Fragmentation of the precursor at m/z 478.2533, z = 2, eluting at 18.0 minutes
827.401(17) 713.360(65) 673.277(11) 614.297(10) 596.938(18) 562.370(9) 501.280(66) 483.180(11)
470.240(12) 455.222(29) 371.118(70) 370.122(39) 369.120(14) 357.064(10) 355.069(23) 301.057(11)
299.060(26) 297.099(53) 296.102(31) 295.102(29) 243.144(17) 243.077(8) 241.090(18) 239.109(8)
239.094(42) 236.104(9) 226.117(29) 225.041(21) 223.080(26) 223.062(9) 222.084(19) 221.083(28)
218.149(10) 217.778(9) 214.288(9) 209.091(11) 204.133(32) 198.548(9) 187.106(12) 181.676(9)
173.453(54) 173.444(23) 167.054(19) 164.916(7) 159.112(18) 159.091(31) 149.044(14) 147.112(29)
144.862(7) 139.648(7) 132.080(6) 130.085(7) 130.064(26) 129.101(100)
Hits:
- KNPDPWAK 0.98
Mods: none; Chemical formula: C44H66N12O12; Calculated mass: 954.4923 Da; Precursor mass error: -0.3 ppm; Matched intensity: 32%; Cleavages seen: 5 of 7; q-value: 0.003; Species: Homo sapiens; Precursor neutral mass: 954.492 Da; Termini: one end was not made by the enzyme; Residues the ladder does not order: P3-D4, P5-W6
Marked peaks:
y1+	147.112
y2+	218.149
y4+	501.280
y6+	713.360
y7+	827.401
b2+	243.144
b4+	455.222
y1-H2O+	129.101
y1-NH3+	130.085
b2-NH3+	226.117
W immonium	159.091

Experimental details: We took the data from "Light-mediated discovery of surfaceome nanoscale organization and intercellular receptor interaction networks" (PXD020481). Thiorhodamine-coupled holo-transferrin in D2O PBS ± 5 mM biocytin-hydrazide, illuminated at 590 nm for 15 min or kept dark; trypsin digest, C18 cleanup; nanoLC C18 reversed phase, Orbitrap DDA, HCD; open modification search. Conditions of this sample: organism: Homo sapiens; material: purified holo-transferrin coupled to thiorhodamine singlet oxygen generator; biocytin-hydrazide: none; method: nanoLC reversed phase C18, Orbitrap Fusion Lumos, data-dependent acquisition. Digestion: trypsin. Spectra were acquired by HCD fragmentation.